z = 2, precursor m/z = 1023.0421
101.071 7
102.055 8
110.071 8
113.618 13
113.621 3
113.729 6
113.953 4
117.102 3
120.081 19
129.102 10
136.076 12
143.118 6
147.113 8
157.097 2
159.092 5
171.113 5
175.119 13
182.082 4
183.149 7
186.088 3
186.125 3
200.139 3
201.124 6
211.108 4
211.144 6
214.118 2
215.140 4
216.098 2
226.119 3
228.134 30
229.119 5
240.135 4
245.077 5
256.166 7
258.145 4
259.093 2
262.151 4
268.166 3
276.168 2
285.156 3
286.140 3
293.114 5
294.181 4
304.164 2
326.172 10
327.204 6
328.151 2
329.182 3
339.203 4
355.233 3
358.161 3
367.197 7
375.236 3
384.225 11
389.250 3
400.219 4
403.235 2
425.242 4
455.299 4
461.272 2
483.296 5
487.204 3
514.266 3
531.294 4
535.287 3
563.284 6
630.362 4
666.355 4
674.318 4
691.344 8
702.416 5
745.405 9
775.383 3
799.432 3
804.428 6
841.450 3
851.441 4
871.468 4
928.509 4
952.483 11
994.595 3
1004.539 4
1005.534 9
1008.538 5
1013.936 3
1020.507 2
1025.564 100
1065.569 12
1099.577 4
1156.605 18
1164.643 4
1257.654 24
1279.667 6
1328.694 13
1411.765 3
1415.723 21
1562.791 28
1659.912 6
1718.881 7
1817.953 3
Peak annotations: {"101.071": "Imm-Q", "102.055": "Imm-E", "120.081": "Imm-F", "129.102": "internal VG-CO", "157.097": "internal VG", "175.119": "y1", "200.139": "a2", "211.108": "b2-NH3", "215.140": "internal IT", "228.134": "b2", "256.166": "internal VGV", "276.168": "y2", "285.156": "internal QVG", "304.164": "internal GVF", "327.204": "b3", "367.197": "b4-NH3", "384.225": "b4", "389.250": "y3", "403.235": "internal VGVF", "455.299": "a5", "483.296": "b5", "630.362": "b6", "702.416": "y6", "871.468": "b9-H2O", "928.509": "y8", "1008.538": "y9-NH3", "1025.564": "y9", "1156.605": "y10", "1257.654": "y11", "1328.694": "y12", "1415.723": "y13", "1562.791": "y14", "1718.881": "y16", "1817.953": "y17"}
Potential peptides:
1. VQVGVFSATMPPEALEITR (high, 99%)
Modifications: none
Intensity explained: 55%
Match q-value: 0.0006
Measured neutral mass: 2044.070 Da

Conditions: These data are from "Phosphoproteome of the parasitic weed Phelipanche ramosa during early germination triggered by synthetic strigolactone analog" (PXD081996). Recorded for this sample: organism: Phelipanche ramosa; material: seeds. Enzyme used for proteolysis: trypsin. The instrument was Orbitrap Exploris 240, and the fragmentation method was HCD.